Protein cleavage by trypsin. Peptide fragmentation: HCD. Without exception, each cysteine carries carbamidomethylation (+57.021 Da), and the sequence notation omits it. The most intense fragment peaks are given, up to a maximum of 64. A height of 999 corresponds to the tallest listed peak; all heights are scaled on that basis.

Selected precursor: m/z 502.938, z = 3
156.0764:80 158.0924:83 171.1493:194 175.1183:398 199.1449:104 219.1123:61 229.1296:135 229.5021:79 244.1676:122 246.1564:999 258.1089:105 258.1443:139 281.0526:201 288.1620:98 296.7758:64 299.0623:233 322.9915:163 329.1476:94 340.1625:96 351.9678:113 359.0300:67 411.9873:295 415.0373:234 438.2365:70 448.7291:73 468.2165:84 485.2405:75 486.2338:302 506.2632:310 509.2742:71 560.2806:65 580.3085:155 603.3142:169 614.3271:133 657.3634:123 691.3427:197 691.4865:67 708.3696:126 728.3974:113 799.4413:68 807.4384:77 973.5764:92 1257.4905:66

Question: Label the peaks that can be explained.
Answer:
438.2365	y3
509.2742	y4
580.3085	y5
708.3696	y6
807.4384	y7
258.1443	b2
506.2632	b4
603.3142	b5
799.4413	b7
691.3427	y6-17

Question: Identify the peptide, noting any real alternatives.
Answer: KEFTPPVQAAYQK
Conf.: confident
Not ruled out: -

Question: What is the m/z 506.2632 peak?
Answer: You are looking at b4 at m/z 506.2632, which corresponds to the first 4 residues (KEFT), charge 1+.

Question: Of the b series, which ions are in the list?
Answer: b2, b4, b5 and b7.